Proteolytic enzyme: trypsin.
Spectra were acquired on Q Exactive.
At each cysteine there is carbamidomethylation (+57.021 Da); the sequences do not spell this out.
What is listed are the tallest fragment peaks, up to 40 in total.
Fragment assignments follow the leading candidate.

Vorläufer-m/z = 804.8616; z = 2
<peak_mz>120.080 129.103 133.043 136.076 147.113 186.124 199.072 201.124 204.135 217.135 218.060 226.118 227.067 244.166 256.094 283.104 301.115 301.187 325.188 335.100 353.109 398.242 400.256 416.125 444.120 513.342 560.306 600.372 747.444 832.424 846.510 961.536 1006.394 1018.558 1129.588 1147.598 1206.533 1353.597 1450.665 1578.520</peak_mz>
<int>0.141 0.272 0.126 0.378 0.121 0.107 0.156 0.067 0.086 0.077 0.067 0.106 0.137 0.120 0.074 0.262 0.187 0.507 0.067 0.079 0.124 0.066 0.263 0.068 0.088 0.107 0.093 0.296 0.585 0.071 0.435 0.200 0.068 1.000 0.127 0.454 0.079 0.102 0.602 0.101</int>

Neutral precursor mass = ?
By the relation M = (m/z − 1.00728) × 2, M is 1607.709 Da.

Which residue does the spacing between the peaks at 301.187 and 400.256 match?
A difference of 99.069 is observed; it matches valine (V), residue mass 99.068.

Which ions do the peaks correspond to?
147.113 -> y1; 244.166 -> y2; 301.187 -> y3; 400.256 -> y4; 513.342 -> y5; 600.372 -> y6; 747.444 -> y7; 846.510 -> y8; 961.536 -> y9; 1018.558 -> y10; 1147.598 -> y11; 129.103 -> y1-H2O; 1129.588 -> y11-H2O; 227.067 -> b2-H2O; 444.120 -> b4-H2O; 201.124 -> int(SL); 218.060 -> int(GC); 120.080 -> imm F; 133.043 -> imm C(cam)

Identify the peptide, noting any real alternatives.
EDGCEGDVFSLVGPK, high